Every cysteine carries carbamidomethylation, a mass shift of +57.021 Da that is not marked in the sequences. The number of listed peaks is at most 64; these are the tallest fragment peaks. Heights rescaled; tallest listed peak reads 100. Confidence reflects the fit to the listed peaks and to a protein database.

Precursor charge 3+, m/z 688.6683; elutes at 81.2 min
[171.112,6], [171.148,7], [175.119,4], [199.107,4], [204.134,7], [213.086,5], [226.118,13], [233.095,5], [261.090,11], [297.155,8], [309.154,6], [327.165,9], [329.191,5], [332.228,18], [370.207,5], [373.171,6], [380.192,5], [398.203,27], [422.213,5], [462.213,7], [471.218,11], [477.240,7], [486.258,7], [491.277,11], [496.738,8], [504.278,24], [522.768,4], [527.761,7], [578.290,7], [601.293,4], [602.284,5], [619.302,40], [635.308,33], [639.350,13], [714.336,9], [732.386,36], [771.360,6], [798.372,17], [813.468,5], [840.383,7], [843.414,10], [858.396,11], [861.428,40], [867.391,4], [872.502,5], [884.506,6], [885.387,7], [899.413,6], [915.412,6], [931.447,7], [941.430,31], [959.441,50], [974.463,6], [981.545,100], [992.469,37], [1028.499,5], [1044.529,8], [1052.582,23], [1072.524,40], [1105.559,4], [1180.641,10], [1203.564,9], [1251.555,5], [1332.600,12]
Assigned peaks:
y2 +GK	204.134
y3 +K	332.228
y5 +GD	504.278
y6 +D	619.302
y7 +I	732.386
y8 +E	861.428
y9 +M	992.469
y9++	496.738
y10 +L	1105.559
b6	714.336
b7 +G	771.360
b8 +S	858.396
b9 +T	959.441
b10 +L	1072.524
b11 +M	1203.564
b11++	602.284
b12 +E	1332.600
y6-H2O	601.293
y8-H2O	843.414
y8-H2O++	422.213
y9-H2O	974.463
b8-H2O	840.383
b9-H2O	941.430
b9-H2O++	471.218
b10-H2O++	527.761
a2	171.148
a9	931.447
a10	1044.529
int(ME-CO)	233.095
int(ME)	261.090
Leading candidate: VVERDDGSTLMEIDGDKGK
Est. probability: 0.99
Could also be: none found
Formula: C84H142N24O34S; Calculated monoisotopic mass: 2062.9841 Da; Matched intensity: 55%; Cleavages seen: 11 of 18; Neutral mass: 2062.983 Da; Order not shown by the fragments: V1-D6, G15-D16, G18-K19

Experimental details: Material from Homo sapiens was analysed. Experimental condition: strain: K562; treatment: none (nuclear proteome); extract: nuclear extract, FASP digest; method: label-free, UPS2 spike-in. The peptide ions were fragmented by HCD.